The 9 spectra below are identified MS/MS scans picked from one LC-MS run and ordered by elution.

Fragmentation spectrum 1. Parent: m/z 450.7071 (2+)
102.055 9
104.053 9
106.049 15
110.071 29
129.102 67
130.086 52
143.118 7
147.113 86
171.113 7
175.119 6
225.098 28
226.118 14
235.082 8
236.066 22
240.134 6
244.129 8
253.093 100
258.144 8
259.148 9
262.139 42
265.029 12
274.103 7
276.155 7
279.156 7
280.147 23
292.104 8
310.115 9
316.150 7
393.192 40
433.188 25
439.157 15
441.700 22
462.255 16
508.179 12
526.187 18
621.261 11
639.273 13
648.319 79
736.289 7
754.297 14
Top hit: DHGESLDK (confidence 99%)
Assignments:
| m/z | ion |
|---|---|
| 253.093 | b2 |
| 147.113 | y1 |
| 648.319 | y6 |
| 129.102 | y1-18 |
| 130.086 | y1-17 |
| 262.139 | y2 |
| 393.192 | y7^2+ |
| 110.071 | immonium H |
| 225.098 | a2 |
| 441.700 | parent-18^2+ |
| 526.187 | b5 |
| 462.255 | y4 |
| 439.157 | b4 |
| 754.297 | b7 |
| 639.273 | b6 |
| 508.179 | b5-18 |
| 621.261 | b6-18 |
| 102.055 | immonium E |
| 310.115 | b3 |
| 292.104 | b3-18 |
| 235.082 | b2-18 |
| 244.129 | y2-18 |
| 274.103 | int(GES) |
| 316.150 | y6-17^2+ |
| 736.289 | b7-18 |

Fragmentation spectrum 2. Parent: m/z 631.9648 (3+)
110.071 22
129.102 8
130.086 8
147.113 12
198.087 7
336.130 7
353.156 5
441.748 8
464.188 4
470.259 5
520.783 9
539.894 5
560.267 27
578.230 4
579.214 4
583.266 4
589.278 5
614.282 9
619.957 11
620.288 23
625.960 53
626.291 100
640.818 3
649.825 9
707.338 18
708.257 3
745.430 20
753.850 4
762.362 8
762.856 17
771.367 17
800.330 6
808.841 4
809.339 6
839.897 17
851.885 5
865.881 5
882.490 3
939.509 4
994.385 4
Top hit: QSHQDEETGHGQRGSIK (confidence 99%)
Assignments:
| m/z | ion |
|---|---|
| 626.291 | parent-17^3+ |
| 625.960 | parent-18^3+ |
| 560.267 | y15^3+ |
| 110.071 | immonium H |
| 745.430 | y7 |
| 707.338 | y13^2+ |
| 839.897 | y15^2+ |
| 762.856 | y14-17^2+ |
| 771.367 | y14^2+ |
| 147.113 | y1 |
| 649.825 | y12^2+ |
| 520.783 | y10^2+ |
| 441.748 | y8^2+ |
| 130.086 | y1-17 |
| 762.362 | y14-18^2+ |
| 129.102 | y1-18 |
| 336.130 | b3-17 |
| 198.087 | b2-18 |
| 809.339 | b15-17^2+ |
| 589.278 | y16^3+ |
| 865.881 | b16-17^2+ |
| 470.259 | y9^2+ |
| 353.156 | b3 |
| 464.188 | b4-17 |
| 939.509 | y9 |
| 994.385 | b9-18 |
| 579.214 | b5-17 |
| 808.841 | b15-18^2+ |
| 578.230 | b5-18 |
| 882.490 | y8 |
| 640.818 | y12-18^2+ |
| 708.257 | b6-17 |

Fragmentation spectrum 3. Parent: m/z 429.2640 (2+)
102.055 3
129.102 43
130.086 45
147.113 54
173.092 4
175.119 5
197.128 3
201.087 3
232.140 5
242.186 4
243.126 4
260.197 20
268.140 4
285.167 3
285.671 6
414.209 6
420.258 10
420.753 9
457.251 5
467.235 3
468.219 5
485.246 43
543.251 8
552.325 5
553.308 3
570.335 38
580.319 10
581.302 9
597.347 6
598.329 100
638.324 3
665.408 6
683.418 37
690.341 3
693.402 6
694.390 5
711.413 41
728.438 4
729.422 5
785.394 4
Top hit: QREAILK (confidence 99%)
Assignments:
| m/z | ion |
|---|---|
| 598.329 | b5 |
| 147.113 | y1 |
| 130.086 | y1-17 |
| 485.246 | b4 |
| 129.102 | y1-18 |
| 711.413 | b6 |
| 570.335 | a5 |
| 683.418 | a6 |
| 260.197 | y2 |
| 420.258 | parent-18^2+ |
| 580.319 | b5-18 |
| 420.753 | parent-17^2+ |
| 581.302 | b5-17 |
| 693.402 | b6-18 |
| 414.209 | b3 |
| 468.219 | b4-17 |
| 694.390 | b6-17 |
| 457.251 | a4 |
| 173.092 | int(EA-28) |
| 268.140 | b2-17 |
| 243.126 | b4^2+ |
| 242.186 | y2-18 |
| 467.235 | b4-18 |
| 285.167 | b2 |
| 201.087 | int(EA) |
| 102.055 | immonium E |

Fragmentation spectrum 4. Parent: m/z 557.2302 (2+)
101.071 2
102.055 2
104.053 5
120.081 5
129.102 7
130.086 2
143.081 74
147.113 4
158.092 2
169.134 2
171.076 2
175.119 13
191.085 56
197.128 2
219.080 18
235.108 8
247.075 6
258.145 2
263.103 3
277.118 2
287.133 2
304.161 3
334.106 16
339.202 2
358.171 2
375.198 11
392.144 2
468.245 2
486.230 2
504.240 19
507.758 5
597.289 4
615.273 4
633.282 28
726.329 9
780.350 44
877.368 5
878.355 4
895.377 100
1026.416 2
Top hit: SMDFEEAER (confidence 99%)
Assignments:
| m/z | ion |
|---|---|
| 895.377 | y7 |
| 191.085 | a2 |
| 780.350 | y6 |
| 633.282 | y5 |
| 504.240 | y4 |
| 219.080 | b2 |
| 334.106 | b3 |
| 175.119 | y1 |
| 375.198 | y3 |
| 235.108 | int(DF-28) |
| 247.075 | int(MD) |
| 877.368 | y7-18 |
| 104.053 | immonium M |
| 120.081 | immonium F |
| 878.355 | y7-17 |
| 615.273 | y5-18 |
| 304.161 | y2 |
| 263.103 | int(DF) |
| 358.171 | y3-17 |
| 1026.416 | y8 |
| 102.055 | immonium E |
| 158.092 | y1-17 |
| 392.144 | int(DFE) |
| 486.230 | y4-18 |
| 287.133 | y2-17 |
| 277.118 | int(FE) |

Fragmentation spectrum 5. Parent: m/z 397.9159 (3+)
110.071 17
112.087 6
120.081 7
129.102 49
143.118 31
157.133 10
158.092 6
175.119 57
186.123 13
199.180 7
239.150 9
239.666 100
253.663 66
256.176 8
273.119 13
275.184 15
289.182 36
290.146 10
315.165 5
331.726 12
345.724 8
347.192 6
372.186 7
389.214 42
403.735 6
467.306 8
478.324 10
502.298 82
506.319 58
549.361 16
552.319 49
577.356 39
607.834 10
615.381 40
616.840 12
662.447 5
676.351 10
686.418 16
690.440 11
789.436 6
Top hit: VRIHALLVDR (confidence 99%)
Assignments:
| m/z | ion |
|---|---|
| 502.298 | y4 |
| 253.663 | b4^2+ |
| 506.319 | b4 |
| 175.119 | y1 |
| 389.214 | y3 |
| 615.381 | y5 |
| 577.356 | b5 |
| 289.182 | b5^2+ |
| 110.071 | immonium H |
| 549.361 | a5 |
| 686.418 | y6 |
| 273.119 | y2-17 |
| 690.440 | b6 |
| 478.324 | a4 |
| 290.146 | y2 |
| 239.150 | b2-17 |
| 256.176 | b2 |
| 345.724 | b6^2+ |
| 120.081 | b2-17^2+ |
| 372.186 | y3-17 |
| 112.087 | immonium R-17 |
| 158.092 | y1-17 |
| 662.447 | a6 |

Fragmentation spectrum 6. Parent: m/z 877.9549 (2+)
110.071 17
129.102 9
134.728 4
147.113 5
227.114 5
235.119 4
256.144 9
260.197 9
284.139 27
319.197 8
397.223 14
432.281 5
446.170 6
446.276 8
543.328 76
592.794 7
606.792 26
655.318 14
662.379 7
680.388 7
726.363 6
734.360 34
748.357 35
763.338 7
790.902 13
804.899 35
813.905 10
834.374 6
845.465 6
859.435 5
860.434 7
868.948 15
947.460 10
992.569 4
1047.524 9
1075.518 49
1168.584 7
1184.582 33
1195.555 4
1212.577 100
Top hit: SRMTASEALQHPWLK (confidence 99%)
Assignments:
| m/z | ion |
|---|---|
| 1212.577 | b11 |
| 543.328 | y4 |
| 1075.518 | b10 |
| 748.357 | b13^2+ |
| 804.899 | b14^2+ |
| 1184.582 | a11 |
| 284.139 | int(PW) |
| 606.792 | b11^2+ |
| 110.071 | immonium H |
| 868.948 | parent-18^2+ |
| 655.318 | b12^2+ |
| 397.223 | int(PWL) |
| 947.460 | b9 |
| 1047.524 | a10 |
| 260.197 | y2 |
| 256.144 | int(PW-28) |
| 129.102 | y1-18 |
| 446.276 | y3 |
| 763.338 | b7 |
| 680.388 | y5 |
| 834.374 | b8 |
| 227.114 | b2-17 |
| 147.113 | y1 |
| 1195.555 | b11-17 |
| 992.569 | y8 |
| 235.119 | int(HP) |

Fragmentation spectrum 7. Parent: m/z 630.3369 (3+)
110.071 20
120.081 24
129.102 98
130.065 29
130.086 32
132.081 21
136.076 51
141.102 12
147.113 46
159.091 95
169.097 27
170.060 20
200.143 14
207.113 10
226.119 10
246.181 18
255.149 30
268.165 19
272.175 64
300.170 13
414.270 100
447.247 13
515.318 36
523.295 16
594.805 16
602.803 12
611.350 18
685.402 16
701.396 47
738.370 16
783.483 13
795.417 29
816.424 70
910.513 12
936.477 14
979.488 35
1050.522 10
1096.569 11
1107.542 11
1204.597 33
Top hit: WLKKEPGAYDWTPAVK (confidence 99%)
Assignments:
| m/z | ion |
|---|---|
| 414.270 | y4 |
| 129.102 | y1-18 |
| 159.091 | immonium W |
| 816.424 | y7 |
| 272.175 | a2 |
| 136.076 | immonium Y |
| 701.396 | y6 |
| 147.113 | y1 |
| 515.318 | y5 |
| 979.488 | y8 |
| 1204.597 | y11 |
| 130.086 | y1-17 |
| 795.417 | y14^2+ |
| 169.097 | int(PA) |
| 268.165 | int(PAV) |
| 246.181 | y2 |
| 738.370 | b12^2+ |
| 594.805 | b10^2+ |
| 685.402 | b5 |
| 447.247 | b8-17^2+ |
| 300.170 | b2 |
| 141.102 | int(PA-28) |
| 602.803 | y11^2+ |
| 910.513 | b8 |
| 1107.542 | y10 |
| 1050.522 | y9 |
| 226.119 | int(PGA) |

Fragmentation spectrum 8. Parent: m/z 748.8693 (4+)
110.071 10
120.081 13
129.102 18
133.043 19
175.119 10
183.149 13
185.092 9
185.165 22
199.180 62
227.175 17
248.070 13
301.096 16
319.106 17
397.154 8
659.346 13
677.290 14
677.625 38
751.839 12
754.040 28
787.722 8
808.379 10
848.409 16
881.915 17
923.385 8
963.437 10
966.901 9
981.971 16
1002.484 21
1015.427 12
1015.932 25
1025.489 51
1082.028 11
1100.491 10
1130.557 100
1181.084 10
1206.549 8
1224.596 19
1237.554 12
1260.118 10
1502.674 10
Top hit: IIC(cam)SASTPISSLFLHQHHDSELEQSR (confidence 99%)
Assignments:
| m/z | ion |
|---|---|
| 1130.557 | y19^2+ |
| 199.180 | a2 |
| 1025.489 | y17^2+ |
| 754.040 | y19^3+ |
| 1224.596 | y21^2+ |
| 133.043 | immonium C(cam) |
| 319.106 | int(C(cam)SA) |
| 227.175 | b2 |
| 881.915 | y14^2+ |
| 301.096 | int(C(cam)SA-18) |
| 848.409 | y7 |
| 981.971 | y16^2+ |
| 120.081 | immonium F |
| 248.070 | int(C(cam)S) |
| 751.839 | y12^2+ |
| 1237.554 | y10 |
| 1082.028 | y18^2+ |
| 963.437 | y8 |
| 175.119 | y1 |
| 1260.118 | y22^2+ |
| 1100.491 | y9 |
| 808.379 | y13^2+ |
| 1502.674 | y12 |
| 110.071 | immonium H |

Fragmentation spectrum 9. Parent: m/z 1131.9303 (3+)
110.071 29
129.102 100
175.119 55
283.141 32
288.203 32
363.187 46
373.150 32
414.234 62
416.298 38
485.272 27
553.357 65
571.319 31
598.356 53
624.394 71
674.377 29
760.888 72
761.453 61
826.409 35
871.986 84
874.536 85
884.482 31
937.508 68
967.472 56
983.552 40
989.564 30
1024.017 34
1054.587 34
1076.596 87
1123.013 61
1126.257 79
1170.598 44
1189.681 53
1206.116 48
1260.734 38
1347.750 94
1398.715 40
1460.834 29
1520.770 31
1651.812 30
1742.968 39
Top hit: KVADALTNAVAHVDDMPNALSALSDLHAHKLR (confidence 99%)
Assignments:
| m/z | ion |
|---|---|
| 1347.750 | y12 |
| 1076.596 | y9 |
| 874.536 | y7 |
| 871.986 | y16^2+ |
| 1126.257 | parent-17^3+ |
| 760.888 | b15^2+ |
| 624.394 | y5 |
| 937.508 | y17^2+ |
| 553.357 | y4 |
| 414.234 | b4 |
| 761.453 | y6 |
| 967.472 | b19^2+ |
| 175.119 | y1 |
| 1189.681 | y10 |
| 598.356 | b6 |
| 1206.116 | y22^2+ |
| 1170.598 | y21^2+ |
| 1398.715 | y26^2+ |
| 983.552 | b10 |
| 1742.968 | y16 |
| 416.298 | y3 |
| 826.409 | b16^2+ |
| 1054.587 | b11 |
| 1024.017 | b20^2+ |
| 283.141 | int(PNA) |
| 288.203 | y2 |
| 884.482 | b9 |
| 1520.770 | b15 |
| 1651.812 | b16 |
| 989.564 | y8 |
| 1460.834 | y13 |
| 110.071 | immonium H |
| 674.377 | y12^2+ |
| 485.272 | b5 |

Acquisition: The sample material stems from Homo sapiens. Deep label-free proteomics of cardiac biopsies taken during mitral valve surgery from patients with mitral valve regurgitation and dilated left atrium but no atrial fibrillation, comparing right atrium, left atrium and left ventricle. These runs cover only right atrial biopsies from three individuals, each pre-fractionated into 12 high-pH fractions. Sample details: material: right atrium biopsy; clinical group: mitral valve regurgitation; fraction: 5. Peptides were produced with trypsin as the protease. Instrument = Q Exactive; fragmentation = HCD.